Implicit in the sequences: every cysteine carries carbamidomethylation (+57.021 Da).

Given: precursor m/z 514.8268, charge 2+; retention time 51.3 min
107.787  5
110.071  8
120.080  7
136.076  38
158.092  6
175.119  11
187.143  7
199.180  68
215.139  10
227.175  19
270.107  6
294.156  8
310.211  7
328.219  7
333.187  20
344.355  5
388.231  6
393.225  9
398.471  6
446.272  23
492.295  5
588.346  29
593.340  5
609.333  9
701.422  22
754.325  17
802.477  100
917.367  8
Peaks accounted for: 175.119 y1 +R | 388.231 y3 +VN | 588.346 y5 +TV | 701.422 y6 +L | 802.477 y7 +T | 227.175 b2 +II | 328.219 b3 +T | 158.092 y1-NH3 | 393.225 y7-NH3++ | 310.211 b3-H2O | 199.180 a2 | 187.143 internal IT-CO | 215.139 internal IT
Top hit: IITLTVVNR
Confidence: near certain
Modifications: none; Explained intensity: 64%; Bond coverage: 5 of 8; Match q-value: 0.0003; Neutral mass: 1027.639 Da; Residues whose order the peaks leave open: T5-V6, V7-N8

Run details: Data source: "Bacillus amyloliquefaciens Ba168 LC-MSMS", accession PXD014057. Species of origin: Bacillus amyloliquefaciens. Sample details: strain: Ba168 (CGMCC 6462); material: culture supernatant proteins; medium: inorganic nitrogen medium (glucose, ammonium sulfate); time: 72 h; extract: ammonium sulfate precipitate, tryptic digest. Protein digestion was performed with trypsin. MS instrument: Q Exactive.